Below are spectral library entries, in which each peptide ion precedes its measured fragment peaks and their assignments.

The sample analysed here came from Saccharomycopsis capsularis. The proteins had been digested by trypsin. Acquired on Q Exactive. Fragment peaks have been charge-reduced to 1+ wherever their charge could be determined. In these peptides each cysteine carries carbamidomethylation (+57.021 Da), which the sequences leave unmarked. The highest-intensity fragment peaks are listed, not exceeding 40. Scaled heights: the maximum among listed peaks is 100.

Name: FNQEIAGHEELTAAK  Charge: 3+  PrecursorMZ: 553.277
101.071  4.8 = imm Q;
103.054  4.6;
110.071  18.8 = imm H;
120.080  100.0 = imm F;
129.102  17.6 = y1-H2O;
130.086  11.4 = y1-NH3;
136.075  4.8;
142.122  4.7;
147.112  19.4 = y1;
157.133  13.2 = internal-IA-CO;
175.118  3.1;
185.127  4.3 = internal-IA;
187.143  9.0 = internal-LT-CO;
189.086  2.9;
195.088  4.5 = internal-GH;
197.127  3.1 = internal-LT-H2O;
215.138  10.5 = internal-LT;
217.096  12.7;
218.148  9.0 = y2;
226.081  4.1;
243.110  3.9 = internal-NQ;
245.091  9.4 = b2-NH3;
258.107  4.1 = internal-QE;
262.117  8.4 = b2;
289.184  3.8 = y3;
300.127  7.4;
372.148  5.2 = internal-NQE;
390.232  4.6 = y4;
457.170  3.3;
632.352  5.9 = y6;
720.327  2.8;
761.393  9.7 = y7;
891.377  4.9;
898.459  9.2 = y8;
955.482  6.7 = y9;
955.489  3.5;
1026.505  6.8;
1026.516  17.5 = y10;
1139.597  5.8 = y11;
1379.668  7.1 = y13-NH3
Conf.: very strong

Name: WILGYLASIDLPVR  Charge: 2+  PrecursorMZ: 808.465
110.071  14.4;
120.081  44.7;
129.102  13.8;
130.065  10.0;
136.075  29.2 = imm Y;
147.113  7.9;
157.133  6.5;
159.091  36.6 = imm W;
169.133  8.3 = internal-PV-CO;
173.128  6.2 = internal-SI-CO;
175.119  15.9 = y1;
186.092  4.2;
187.087  8.4;
197.127  6.8 = internal-PV;
199.181  5.1 = internal-IL-CO;
200.143  14.1;
201.124  9.0 = internal-SI;
217.082  4.4;
219.149  10.8;
227.102  9.2;
227.155  9.5;
227.175  6.5 = internal-IL;
247.145  7.3;
249.123  13.6;
255.149  31.7;
272.176  100.0 = a2;
277.118  5.5;
283.142  4.6;
300.170  25.7 = b2;
334.176  15.8 = internal-LGY;
354.212  5.3 = y3-NH3;
371.239  11.2 = y3;
484.324  57.4 = y4;
799.463  18.4 = y7;
870.499  30.7 = y8;
874.465  6.2;
983.575  17.9 = y9;
989.475  5.6;
1203.654  23.8 = y11;
1316.734  25.9 = y12
Conf.: very strong

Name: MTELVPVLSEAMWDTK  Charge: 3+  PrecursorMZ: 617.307
102.055  9.5 = imm E;
104.053  15.1 = imm M;
120.081  15.8;
129.102  15.7 = y1-H2O;
130.086  8.9 = y1-NH3;
147.113  21.3 = y1;
159.091  12.8 = imm W;
160.079  11.2;
169.133  18.3;
171.076  69.6;
197.128  19.4;
215.138  15.1;
217.081  13.7;
219.079  100.0;
231.097  16.6;
243.134  8.6;
247.074  90.8;
248.159  29.2 = y2;
260.196  15.5;
288.118  11.4 = internal-SEA;
302.134  8.1;
344.126  8.8 = b3-H2O;
344.180  13.0 = internal-TEL;
359.264  9.5;
360.157  8.9;
362.137  10.2 = b3;
363.186  9.4 = y3;
415.217  8.3;
460.311  17.0;
475.219  19.1 = b4;
549.264  18.4 = y4;
574.289  19.8 = b5;
597.321  11.1 = internal-PVLSEA;
644.431  22.1;
671.336  12.0 = b6;
751.343  21.8 = y6;
773.471  26.5;
874.520  69.3;
967.414  21.5 = y8;
987.597  22.9
Conf.: very strong